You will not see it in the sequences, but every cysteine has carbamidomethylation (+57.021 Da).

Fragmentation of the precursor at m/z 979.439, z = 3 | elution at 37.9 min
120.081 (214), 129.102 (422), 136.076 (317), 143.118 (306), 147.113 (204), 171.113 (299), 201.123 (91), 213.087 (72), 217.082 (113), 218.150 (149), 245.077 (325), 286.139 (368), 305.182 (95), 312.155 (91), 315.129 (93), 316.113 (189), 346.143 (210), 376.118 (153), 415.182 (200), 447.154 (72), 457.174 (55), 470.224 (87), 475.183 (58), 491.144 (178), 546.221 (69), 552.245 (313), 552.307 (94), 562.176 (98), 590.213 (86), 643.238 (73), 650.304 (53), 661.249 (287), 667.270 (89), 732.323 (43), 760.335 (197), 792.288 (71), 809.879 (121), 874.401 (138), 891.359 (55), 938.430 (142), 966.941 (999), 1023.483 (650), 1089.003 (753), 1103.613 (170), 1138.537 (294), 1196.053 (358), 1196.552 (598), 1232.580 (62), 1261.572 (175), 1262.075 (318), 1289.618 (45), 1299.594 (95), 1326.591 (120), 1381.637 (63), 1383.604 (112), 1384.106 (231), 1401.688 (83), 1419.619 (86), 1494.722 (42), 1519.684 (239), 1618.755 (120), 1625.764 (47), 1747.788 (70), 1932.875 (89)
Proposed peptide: VADEMDVMLGQEVGYSIRFEDCSSAK
ID confidence: firm, 99%
Molecular formula: C123H194N32O45S3
Theoretical neutral mass: 2935.3038 Da
Share of listed intensity explained: 87%
Source protein: ATP-dependent RNA helicase DHX15 (DHX15, O43143)
Species: Homo sapiens
Neutral mass: 2935.295 Da
Annotated peaks: 120.081 = imm(F); 129.102 = y1-H2O; 136.076 = imm(Y); 143.118 = a2; 147.113 = y1; 171.113 = b2; 201.123 = y2-NH3; 217.082 = DE-CO internal; 218.150 = y2; 245.077 = DE internal; 286.139 = b3; 305.182 = y3; 315.129 = GQE internal; 316.113 = ADE internal; 346.143 = MDV internal; 376.118 = DEM internal; 415.182 = b4; 447.154 = ADEM internal; 475.183 = EMDV internal; 491.144 = DEMD internal; 546.221 = b5; 552.245 = y5; 643.238 = b6-H2O; 650.304 = y11(2+); 661.249 = b6; 667.270 = y6; 809.879 = y14(2+); 874.401 = y15(2+); 891.359 = b8; 938.430 = y16(2+); 966.941 = y17(2+); 1023.483 = y18(2+); 1089.003 = y19(2+); 1138.537 = y20(2+); 1196.053 = y21(2+); 1196.552 = y21(2+) isotope; 1261.572 = y22(2+); 1262.075 = y22(2+) isotope; 1299.594 = y11; 1383.604 = y24(2+); 1384.106 = y24(2+) isotope; 1519.684 = y13; 1618.755 = y14; 1747.788 = y15; 1932.875 = y17

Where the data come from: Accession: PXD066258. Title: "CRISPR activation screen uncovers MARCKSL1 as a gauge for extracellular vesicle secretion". Taxon: Homo sapiens. The study asks how cells balance plasma membrane budding and late endosome fusion in extracellular vesicle release, following up a CRISPRa screen that identified MARCKSL1 as a regulator of CD63 surface display. These runs are gel bands from TurboID proximity biotinylation pull-downs used to find MARCKSL1 interaction partners in human cells. Protease used: trypsin. Dissociation method: HCD.